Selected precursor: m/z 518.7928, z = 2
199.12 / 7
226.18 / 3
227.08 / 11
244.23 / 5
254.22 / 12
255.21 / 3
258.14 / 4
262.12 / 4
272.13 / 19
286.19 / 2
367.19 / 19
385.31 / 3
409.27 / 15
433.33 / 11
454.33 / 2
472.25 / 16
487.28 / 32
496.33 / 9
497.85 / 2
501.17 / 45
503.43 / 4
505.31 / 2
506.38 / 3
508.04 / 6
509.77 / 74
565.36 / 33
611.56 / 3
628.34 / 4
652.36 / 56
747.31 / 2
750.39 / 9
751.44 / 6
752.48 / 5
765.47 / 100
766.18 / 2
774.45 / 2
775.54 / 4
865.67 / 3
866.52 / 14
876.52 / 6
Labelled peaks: y2 +SR at 262.12 | y3 +F at 409.27 | y5 +GV at 565.36 | y6 +S at 652.36 | y7 +L at 765.47 | y8 +T at 866.52 | b2 +[Carbamidomethyl]-LT at 272.13 | b3 +L at 385.31 | b4 +S at 472.25 | b6 +GV at 628.34 | b7 +F at 775.54 | b2-H2O at 254.22 | b3-H2O at 367.19 | b4-H2O at 454.33 | prec-H2O++ at 509.77
Match: [Carbamidomethyl]-LTLSGVFSR (confidence 0.80)
Precursor neutral mass: 1035.571 Da

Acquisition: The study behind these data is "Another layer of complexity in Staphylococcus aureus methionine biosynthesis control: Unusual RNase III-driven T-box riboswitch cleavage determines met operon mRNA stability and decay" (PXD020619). The sample under study is from Staphylococcus aureus subsp. aureus str. Newman. Digestion enzyme: trypsin. Ions fragmented via CID. Fragments were measured at unit resolution, so match them within 0.5 m/z.